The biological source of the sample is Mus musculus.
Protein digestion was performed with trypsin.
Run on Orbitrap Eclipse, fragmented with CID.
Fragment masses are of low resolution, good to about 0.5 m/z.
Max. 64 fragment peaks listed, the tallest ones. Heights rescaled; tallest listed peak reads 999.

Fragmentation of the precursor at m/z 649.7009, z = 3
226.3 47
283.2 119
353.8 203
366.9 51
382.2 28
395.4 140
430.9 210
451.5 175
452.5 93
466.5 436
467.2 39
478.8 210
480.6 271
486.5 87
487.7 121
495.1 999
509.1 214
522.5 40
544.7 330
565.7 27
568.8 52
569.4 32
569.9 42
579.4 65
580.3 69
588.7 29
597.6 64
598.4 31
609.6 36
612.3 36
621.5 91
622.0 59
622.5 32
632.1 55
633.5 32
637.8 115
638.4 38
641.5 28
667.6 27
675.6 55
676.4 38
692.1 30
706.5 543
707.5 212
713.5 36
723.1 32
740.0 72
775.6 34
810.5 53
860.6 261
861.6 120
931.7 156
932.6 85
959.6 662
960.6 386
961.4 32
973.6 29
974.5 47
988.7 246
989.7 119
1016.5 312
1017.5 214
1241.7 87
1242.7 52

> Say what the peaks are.
y1++ = 226.3, y4++ = 353.8, b8++ = 395.4, b9++ = 430.9, y1 = 451.5, y6++ = 466.5, b10++ = 480.6, b3-H2O = 486.5, y7++ = 495.1, b11++ = 509.1, y2 = 522.5, y8++ = 544.7, y3 = 609.6, b13++ = 621.5, b6 = 675.6, y4 = 706.5, y4 M+1 = 707.5, b16-H2O++ = 740.0, b9 = 860.6, b9 M+1 = 861.6, y6 = 931.7, y6 M+1 = 932.6, b10 = 959.6, b10 M+1 = 960.6, y7 = 988.7, y7 M+1 = 989.7, b11 = 1016.5, b11 M+1 = 1017.5, b13 = 1241.7, b13 M+1 = 1242.7

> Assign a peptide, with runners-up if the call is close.
[+304.2071]-AGAGGGGGAVGPQPSAK[+304.2071]
Certainty: high, 99%